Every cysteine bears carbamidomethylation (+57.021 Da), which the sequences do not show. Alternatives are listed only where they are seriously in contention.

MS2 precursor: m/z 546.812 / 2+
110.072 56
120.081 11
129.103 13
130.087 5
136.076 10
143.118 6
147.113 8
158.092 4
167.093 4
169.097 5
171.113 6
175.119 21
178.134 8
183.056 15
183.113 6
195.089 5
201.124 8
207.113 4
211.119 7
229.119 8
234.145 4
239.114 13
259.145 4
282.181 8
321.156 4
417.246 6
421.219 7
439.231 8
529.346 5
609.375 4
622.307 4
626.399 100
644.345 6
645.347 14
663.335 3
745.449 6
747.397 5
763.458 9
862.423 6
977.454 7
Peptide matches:
* LDTHPALLGR: 99%
Mods: none
Calculated mass: 1091.6087 Da
Bonds covered: 5 of 9
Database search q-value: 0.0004
Order not fixed by the main ion series: L1-D2, A6-G9
Fragment annotation: 175.119 is y1, 529.346 is y5, 626.399 is y6, 763.458 is y7, 229.119 is b2, 158.092 is y1-17, 609.375 is y6-17, 201.124 is a2, 143.118 is internal LG-28, 169.097 is internal PA, 171.113 is internal LG, 211.119 is internal TH-28, 239.114 is internal TH, 282.181 is internal PAL, 110.072 is Imm-H

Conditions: The study's record names Spodoptera frugiperda and Trichoplusia ni. The protein sample was treated with trypsin for digestion. Processing: isotope clusters collapsed and converted to charge 1; other peaks left as measured.